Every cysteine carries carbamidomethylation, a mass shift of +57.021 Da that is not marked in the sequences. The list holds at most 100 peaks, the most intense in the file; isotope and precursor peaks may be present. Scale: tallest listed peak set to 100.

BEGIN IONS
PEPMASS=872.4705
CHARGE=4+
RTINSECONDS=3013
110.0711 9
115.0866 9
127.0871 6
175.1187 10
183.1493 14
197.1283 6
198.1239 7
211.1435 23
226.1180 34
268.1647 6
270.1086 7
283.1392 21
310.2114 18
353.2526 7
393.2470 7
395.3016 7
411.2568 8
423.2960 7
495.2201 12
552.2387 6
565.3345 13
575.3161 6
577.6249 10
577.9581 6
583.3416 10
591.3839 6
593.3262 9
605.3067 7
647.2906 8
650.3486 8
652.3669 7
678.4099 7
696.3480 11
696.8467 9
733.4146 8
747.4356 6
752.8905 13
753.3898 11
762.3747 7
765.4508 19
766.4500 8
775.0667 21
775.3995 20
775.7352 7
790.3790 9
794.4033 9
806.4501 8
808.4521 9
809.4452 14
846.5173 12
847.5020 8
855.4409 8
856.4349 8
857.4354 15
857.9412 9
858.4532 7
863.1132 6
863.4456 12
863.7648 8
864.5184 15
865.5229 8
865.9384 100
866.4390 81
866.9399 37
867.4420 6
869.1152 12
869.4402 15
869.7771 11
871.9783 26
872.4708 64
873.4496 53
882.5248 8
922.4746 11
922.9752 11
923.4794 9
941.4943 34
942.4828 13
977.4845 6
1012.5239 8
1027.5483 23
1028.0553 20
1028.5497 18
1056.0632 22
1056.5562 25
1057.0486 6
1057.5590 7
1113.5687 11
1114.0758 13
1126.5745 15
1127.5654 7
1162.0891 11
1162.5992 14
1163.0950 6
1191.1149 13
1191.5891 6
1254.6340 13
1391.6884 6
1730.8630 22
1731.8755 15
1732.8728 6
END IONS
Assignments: 175.1187 = y1; 941.4943 = y8; 1012.5239 = y9; 1126.5745 = y10; 1254.6340 = y11; 1391.6884 = y12; 696.3480 = y12²⁺; 752.8905 = y13²⁺; 1730.8630 = y15; 865.9384 = y15²⁺; 577.6249 = y15³⁺; 922.4746 = y16²⁺; 1027.5483 = y18²⁺; 1056.0632 = y19²⁺; 1113.5687 = y20²⁺; 1162.0891 = y21²⁺; 775.0667 = y21³⁺; 869.1152 = y24³⁺; 211.1435 = b2; 310.2114 = b3; 423.2960 = b4; 882.5248 = b9; 857.4354 = y15-NH3²⁺; 678.4099 = b7-H2O; 765.4508 = b8-H2O; 864.5184 = b9-H2O; 183.1493 = a2; 395.3016 = a4; 872.4708 = prec⁴⁺; 197.1283 = int. PV; 198.1239 = int. PQ-CO; 226.1180 = int. PQ; 268.1647 = int. GPL; 270.1086 = int. GPN[Deamidated]; 283.1392 = int. PQG; 411.2568 = int. PVIT; 495.2201 = int. PQGPN[Deamidated]; 552.2387 = int. PQGPN[Deamidated]G; 583.3416 = int. PVITTA; 593.3262 = int. PN[Deamidated]GPLI; 605.3067 = int. PEIHQ; 110.0711 = immonium H; 577.9581 = y15³⁺ 13C; 696.8467 = y12²⁺ 13C; 753.3898 = y13²⁺ 13C; 766.4500 = b8-H2O 13C; 775.3995 = y21³⁺ 13C; 775.7352 = y21³⁺ 13C2; 857.9412 = y15-NH3²⁺ 13C; 865.5229 = b9-H2O 13C; 866.4390 = y15²⁺ 13C; 866.9399 = y15²⁺ 13C2; 867.4420 = y15²⁺ 13C3; 922.9752 = y16²⁺ 13C; 923.4794 = y16²⁺ 13C2; 1028.0553 = y18²⁺ 13C; 1028.5497 = y18²⁺ 13C2; 1056.5562 = y19²⁺ 13C; 1057.0486 = y19²⁺ 13C2; 1057.5590 = y19²⁺ 13C3; 1114.0758 = y20²⁺ 13C; 1162.5992 = y21²⁺ 13C; 1163.0950 = y21²⁺ 13C2; 1731.8755 = y15 13C; 1732.8728 = y15 13C2
Ranked matches: {"LPVITTASVPQGPN[Deamidated]GPLIPEIHQNAPHAQYVAR": "98%"}
PTMs: deamidation on N14
Chemical formula: C157H248N44O46
Calculated monoisotopic mass: 3485.8419 Da
Precursor mass error: +3.1 ppm

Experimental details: Proteolysis was carried out with trypsin. Spectra were recorded on Q Exactive using HCD fragmentation.